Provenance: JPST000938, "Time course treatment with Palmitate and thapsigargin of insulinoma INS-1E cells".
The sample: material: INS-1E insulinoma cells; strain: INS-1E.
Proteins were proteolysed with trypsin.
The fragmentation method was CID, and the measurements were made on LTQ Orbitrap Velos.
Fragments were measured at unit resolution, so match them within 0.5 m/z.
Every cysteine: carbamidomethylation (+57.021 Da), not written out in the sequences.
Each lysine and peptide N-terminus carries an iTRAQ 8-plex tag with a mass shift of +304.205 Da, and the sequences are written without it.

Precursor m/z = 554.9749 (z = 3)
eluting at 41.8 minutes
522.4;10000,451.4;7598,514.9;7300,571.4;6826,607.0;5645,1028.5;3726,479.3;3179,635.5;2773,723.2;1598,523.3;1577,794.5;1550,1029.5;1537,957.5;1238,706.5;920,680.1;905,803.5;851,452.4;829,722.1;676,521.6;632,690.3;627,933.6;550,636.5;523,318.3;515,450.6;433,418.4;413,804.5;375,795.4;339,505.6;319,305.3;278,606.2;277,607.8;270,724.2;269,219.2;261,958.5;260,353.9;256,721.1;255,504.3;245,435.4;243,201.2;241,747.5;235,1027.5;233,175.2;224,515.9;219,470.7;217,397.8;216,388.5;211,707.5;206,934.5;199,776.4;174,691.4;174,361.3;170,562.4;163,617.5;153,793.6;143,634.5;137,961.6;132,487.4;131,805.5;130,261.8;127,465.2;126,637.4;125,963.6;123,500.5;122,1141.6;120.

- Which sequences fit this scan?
  SSDEAYAIAK
Chance of being right: 0.99

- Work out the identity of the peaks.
  318.3 y3^2+ | 353.9 y4^2+ | 397.8 b5^2+ | 435.4 y5^2+ | 451.4 y1 | 452.4 y1 isotope | 479.3 b2 or b6^2+ | 504.3 y2-H2O | 514.9 b7^2+ | 522.4 y2 | 523.3 y2 isotope | 571.4 b8^2+ | 607.0 b9^2+ | 635.5 y3 | 706.5 y4 | 707.5 y4 isotope | 794.5 b5 | 795.4 b5 isotope | 957.5 b6 | 958.5 b6 isotope | 1028.5 b7 | 1029.5 b7 isotope | 1141.6 b8

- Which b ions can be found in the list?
  b5, b6, b7, b8 and b9.

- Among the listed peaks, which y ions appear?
  y1, y2, y3, y4 and y5.

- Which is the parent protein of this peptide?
  Succinate--CoA ligase [ADP-forming] subunit beta, mitochondrial (Sucla2, A0A8I6A1U8, Rattus norvegicus), residues 81 to 90 (other genes whose proteins hold it: 1).

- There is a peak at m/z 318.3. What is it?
  The peak at m/z 318.3 belongs to y3^2+, i.e. the last 3 residues (IAK), charge 2+.